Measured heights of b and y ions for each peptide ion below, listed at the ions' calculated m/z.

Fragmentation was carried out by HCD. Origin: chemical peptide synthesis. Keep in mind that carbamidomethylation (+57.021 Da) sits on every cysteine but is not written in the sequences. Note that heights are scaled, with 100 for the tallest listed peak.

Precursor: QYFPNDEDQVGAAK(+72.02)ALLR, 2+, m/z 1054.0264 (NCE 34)
175.119; 85 (y1),
288.203; 8 (y2),
292.129; 30 (b2),
439.198; 31 (b3),
472.324; 20 (y4),
672.440; 10 (y5),
814.515; 11 (y7),
871.536; 68 (y8),
970.604; 25 (y9),
1098.663; 34 (y10),
1213.690; 25 (y11),
1342.733; 13 (y12),
1571.802; 39 (y14),
1668.855; 100 (y15)

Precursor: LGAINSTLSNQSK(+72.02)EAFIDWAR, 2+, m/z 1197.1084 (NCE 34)
175.119; 97 (y1),
242.150; 100 (b3),
355.234; 67 (b4),
1207.611; 98 (y9)

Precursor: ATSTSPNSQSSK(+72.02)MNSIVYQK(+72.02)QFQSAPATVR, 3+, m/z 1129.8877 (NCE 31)
175.119; 19 (y1),
272.166; 18 (y5++),
274.187; 14 (y2),
446.272; 1 (y4),
448.204; 2 (b5),
543.325; 100 (y5),
614.362; 27 (y6),
624.789; 1 (b12++),
701.394; 18 (y7),
746.332; 2 (b8),
790.846; 3 (b15++),
798.412; 1 (y13++),
829.453; 23 (y8),
874.390; 4 (b9),
961.422; 1 (b10),
976.521; 22 (y9),
1005.026; 6 (y17++),
1042.484; 8 (b19++),
1104.580; 23 (y10),
1142.542; 2 (b20++),
1248.570; 5 (b12),
1304.696; 5 (y11),
1432.754; 27 (y12),
1493.654; 3 (b14),
1595.818; 19 (y13),
1792.838; 1 (b17)